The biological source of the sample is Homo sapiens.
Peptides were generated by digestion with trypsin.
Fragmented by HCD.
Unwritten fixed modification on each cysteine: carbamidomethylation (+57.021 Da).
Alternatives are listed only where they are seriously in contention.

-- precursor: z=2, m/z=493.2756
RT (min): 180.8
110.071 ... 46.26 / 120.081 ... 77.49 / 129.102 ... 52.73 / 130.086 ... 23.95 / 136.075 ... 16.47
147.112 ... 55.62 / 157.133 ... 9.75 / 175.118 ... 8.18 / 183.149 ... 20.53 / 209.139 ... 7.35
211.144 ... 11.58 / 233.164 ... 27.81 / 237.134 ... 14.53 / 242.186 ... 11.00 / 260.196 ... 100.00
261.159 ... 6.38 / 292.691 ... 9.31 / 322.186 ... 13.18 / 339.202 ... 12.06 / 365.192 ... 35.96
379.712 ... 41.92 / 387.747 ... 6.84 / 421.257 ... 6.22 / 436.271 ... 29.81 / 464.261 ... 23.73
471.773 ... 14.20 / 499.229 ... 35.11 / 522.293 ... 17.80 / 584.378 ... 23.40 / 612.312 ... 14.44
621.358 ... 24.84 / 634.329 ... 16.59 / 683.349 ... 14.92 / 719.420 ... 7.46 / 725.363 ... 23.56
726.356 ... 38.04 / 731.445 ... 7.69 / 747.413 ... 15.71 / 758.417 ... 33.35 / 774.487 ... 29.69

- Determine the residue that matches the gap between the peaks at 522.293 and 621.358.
  Observed difference: 99.065. Matching residue: valine (V). Residue mass: 99.068.

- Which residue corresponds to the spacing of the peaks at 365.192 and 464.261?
  The residue mass of valine (V) is 99.068, which matches the gap of 99.069.

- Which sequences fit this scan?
  [Carbamyl]-AIHVFDLK - near certain

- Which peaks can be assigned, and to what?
  110.07 [imm H]; 120.08 [imm F]; 129.10 [y1-H2O]; 130.09 [y1-NH3]; 147.11 [y1]; 209.14 [internal-HV-CO]; 237.13 [internal-HV]; 242.19 [y2-H2O]; 260.20 [y2]; 365.19 [b3]; 379.71 [y6++]; 464.26 [b4]; 499.23 [internal-HVFD]; 522.29 [y4]; 621.36 [y5]; 726.36 [b6]; 758.42 [y6]

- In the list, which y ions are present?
  y1, y2, y4, y5 and y6.

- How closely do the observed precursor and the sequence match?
  The expected m/z is 493.2769, making the error -2.7 ppm.